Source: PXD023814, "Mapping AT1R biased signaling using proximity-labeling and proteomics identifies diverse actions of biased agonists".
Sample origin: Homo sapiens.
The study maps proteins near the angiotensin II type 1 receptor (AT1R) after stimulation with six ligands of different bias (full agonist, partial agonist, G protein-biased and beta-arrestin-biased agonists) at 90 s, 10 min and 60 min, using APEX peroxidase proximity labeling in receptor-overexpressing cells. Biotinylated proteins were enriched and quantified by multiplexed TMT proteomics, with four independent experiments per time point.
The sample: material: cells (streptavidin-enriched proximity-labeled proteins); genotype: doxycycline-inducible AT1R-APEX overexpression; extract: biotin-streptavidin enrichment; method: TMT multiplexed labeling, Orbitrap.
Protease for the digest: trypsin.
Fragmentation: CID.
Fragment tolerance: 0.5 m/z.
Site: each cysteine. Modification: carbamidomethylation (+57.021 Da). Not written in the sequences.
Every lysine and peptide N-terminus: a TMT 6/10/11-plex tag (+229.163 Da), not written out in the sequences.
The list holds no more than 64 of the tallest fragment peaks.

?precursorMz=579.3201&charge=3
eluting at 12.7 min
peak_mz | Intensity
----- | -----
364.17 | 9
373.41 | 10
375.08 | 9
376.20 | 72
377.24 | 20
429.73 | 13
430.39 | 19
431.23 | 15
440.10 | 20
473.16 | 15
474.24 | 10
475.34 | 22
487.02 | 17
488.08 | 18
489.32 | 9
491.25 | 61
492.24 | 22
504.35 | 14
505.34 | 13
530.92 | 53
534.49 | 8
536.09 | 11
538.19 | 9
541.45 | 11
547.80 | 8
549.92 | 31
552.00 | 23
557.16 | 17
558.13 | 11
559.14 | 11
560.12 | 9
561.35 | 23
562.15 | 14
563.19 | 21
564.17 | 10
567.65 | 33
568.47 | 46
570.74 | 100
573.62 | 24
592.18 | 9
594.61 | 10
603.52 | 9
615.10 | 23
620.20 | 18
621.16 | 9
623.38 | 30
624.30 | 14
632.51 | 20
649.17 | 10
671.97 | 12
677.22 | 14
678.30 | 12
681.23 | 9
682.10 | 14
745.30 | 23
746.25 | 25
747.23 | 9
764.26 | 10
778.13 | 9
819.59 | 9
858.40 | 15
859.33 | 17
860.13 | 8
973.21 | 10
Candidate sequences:
1. DSVTILNSGEDK (confident, 99%)
PTMs: only the fixed ones; Calculated monoisotopic mass: 1734.9405 Da; Precursor error: -1.2 ppm; Share of listed intensity explained: 33%; Backbone bonds with an ion: 8 of 11; Taxon: Homo sapiens; Residues whose order the peaks leave open: D1-V3, T4-I5
Explained peaks:
- 376.20: y(1)
- 491.25: y(2)
- 620.20: y(3)
- 677.22: y(4)
- 764.26: y(5)
- 603.52: y(9)^2
- 745.30: b(5)
- 858.40: b(6)
- 429.73: b(6)^2
- 623.38: b(10)^2
- 473.16: y(2)-H2O
- 746.25: y(5)-H2O
- 549.92: b(9)-H2O^2
- 377.24: y(1)+i
- 492.24: y(2)+i
- 621.16: y(3)+i
- 747.23: y(5)-H2O+i